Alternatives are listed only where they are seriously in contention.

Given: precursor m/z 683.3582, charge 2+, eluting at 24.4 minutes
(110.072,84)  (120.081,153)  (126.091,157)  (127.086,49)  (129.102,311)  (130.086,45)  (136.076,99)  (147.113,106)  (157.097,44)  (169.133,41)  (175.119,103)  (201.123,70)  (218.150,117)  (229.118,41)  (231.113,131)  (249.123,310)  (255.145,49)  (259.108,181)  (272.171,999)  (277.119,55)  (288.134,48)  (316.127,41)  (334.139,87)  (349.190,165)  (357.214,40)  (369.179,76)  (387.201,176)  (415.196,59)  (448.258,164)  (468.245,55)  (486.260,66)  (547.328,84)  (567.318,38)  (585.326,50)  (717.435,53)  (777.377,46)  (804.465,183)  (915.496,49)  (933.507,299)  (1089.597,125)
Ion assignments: y1 +K = 147.113; y2 +A = 218.150; y3 +M = 349.190; y4 +V = 448.258; y5 +V = 547.328; y6 +K[Acetyl] = 717.435; y7 +S = 804.465; y8 +E = 933.507; y10 +GV = 1089.597; b2 +EF = 277.119; b3 +G = 334.139; y1-H2O = 129.102; y1-NH3 = 130.086; y2-NH3 = 201.123; y8-H2O = 915.496; b2-H2O = 259.108; b3-H2O = 316.127; b4-H2O = 415.196; a2 = 249.123; internal GV = 157.097; internal VE = 229.118; internal SK[Acetyl]V = 357.214; imm(F) = 120.081; imm(K(ac)-NH3) = 126.091
Top hit: EFGVESK[Acetyl]VVMAK [confident]
Modifications: acetylation on K7
Formula: C61H100N14O19S
Mass error: +0.6 ppm
Bond coverage: 10 of 11
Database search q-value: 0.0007
Protein: Translation initiation factor IF-2 (infB, Q8CJQ8)
Protein positions: 12-23

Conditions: The sample analysed here came from Streptomyces coelicolor. Conditions of this sample: strain: M145; material: mycelium cells; medium: TSB with 50 mM glucose; time: log phase, 2 days. Protein digestion was performed with trypsin. Note that the data were acquired on Q Exactive HF-X with HCD fragmentation.